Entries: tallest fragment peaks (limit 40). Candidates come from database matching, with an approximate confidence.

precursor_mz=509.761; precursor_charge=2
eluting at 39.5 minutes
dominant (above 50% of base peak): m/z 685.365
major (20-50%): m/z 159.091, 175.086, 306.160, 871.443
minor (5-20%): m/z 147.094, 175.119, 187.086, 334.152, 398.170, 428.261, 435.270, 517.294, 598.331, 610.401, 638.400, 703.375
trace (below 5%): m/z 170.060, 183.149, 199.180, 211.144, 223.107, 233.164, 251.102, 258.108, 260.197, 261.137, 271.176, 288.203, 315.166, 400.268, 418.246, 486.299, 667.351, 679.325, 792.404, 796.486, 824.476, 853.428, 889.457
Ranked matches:
  FWSYFLR | 99%
Calculated mass: 1017.5072 Da; Neutral mass: 1017.507 Da; Order not shown by the fragments: none
Fragment annotation: 175.12 y1, 288.20 y2, 435.27 y3, 598.33 y4, 685.37 y5, 871.44 y6, 334.15 b2, 271.18 y2-NH3, 418.25 y3-NH3, 667.35 y5-H2O, 853.43 y6-H2O, 306.16 a2, 223.11 internal SY-CO, 251.10 internal SY, 398.17 internal SYF, 159.09 immonium W

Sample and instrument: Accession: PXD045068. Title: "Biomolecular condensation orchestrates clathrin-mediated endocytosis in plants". Species: Arabidopsis thaliana. The study asks how the disordered TPLATE complex subunits AtEH1 and AtEH2 drive biomolecular condensation during clathrin-mediated endocytosis in plants. Proximity labelling with AtEH1 fused to TurboID in Arabidopsis cell suspension cultures identified proximal proteins, compared against a large set of TurboID experiments with unrelated baits. Recorded for this sample: strain: PSB-D; material: cell suspension culture. Protein digestion was performed with trypsin. The mass spectrometer used for acquisition was Q Exactive.